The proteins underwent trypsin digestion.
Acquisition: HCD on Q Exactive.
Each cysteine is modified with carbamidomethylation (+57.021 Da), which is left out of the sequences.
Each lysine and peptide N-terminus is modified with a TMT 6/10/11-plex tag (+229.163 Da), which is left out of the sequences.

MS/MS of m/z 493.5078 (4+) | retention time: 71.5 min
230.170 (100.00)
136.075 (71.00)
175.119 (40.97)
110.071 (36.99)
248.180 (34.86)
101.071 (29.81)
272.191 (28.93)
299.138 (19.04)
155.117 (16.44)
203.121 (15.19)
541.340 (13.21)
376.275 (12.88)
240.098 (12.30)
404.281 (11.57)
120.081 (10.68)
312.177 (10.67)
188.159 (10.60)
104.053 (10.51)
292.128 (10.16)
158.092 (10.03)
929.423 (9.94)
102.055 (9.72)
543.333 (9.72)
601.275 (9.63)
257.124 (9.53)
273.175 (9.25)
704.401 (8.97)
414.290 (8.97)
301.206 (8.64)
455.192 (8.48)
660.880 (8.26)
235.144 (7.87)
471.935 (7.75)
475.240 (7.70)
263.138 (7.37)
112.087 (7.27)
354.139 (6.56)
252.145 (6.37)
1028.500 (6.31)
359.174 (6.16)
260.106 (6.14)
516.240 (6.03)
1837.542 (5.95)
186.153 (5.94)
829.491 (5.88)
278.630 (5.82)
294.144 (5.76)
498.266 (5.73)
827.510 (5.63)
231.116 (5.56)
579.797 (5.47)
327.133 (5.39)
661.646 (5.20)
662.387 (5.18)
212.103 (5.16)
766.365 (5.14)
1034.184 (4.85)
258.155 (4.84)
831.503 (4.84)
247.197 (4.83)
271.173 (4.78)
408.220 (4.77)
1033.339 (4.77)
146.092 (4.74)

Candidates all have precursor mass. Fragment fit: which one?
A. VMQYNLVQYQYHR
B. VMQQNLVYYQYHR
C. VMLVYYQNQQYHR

B
Per candidate, the matched b and y ions number 4 for A, 6 for B and 3 for C.

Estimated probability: 98%
Annotation: whole tag (230.170), imm. Y (136.075), y_1 (175.119), imm. H (110.071), imm. Q (101.071), y_2 (312.177), imm. M (104.053), y_1-NH3 (158.092), y_6 (929.423), internal-YYQ (455.192), y_3 (475.240), imm. R-NH3 (112.087), y_7 (1028.500), y_5 (766.365)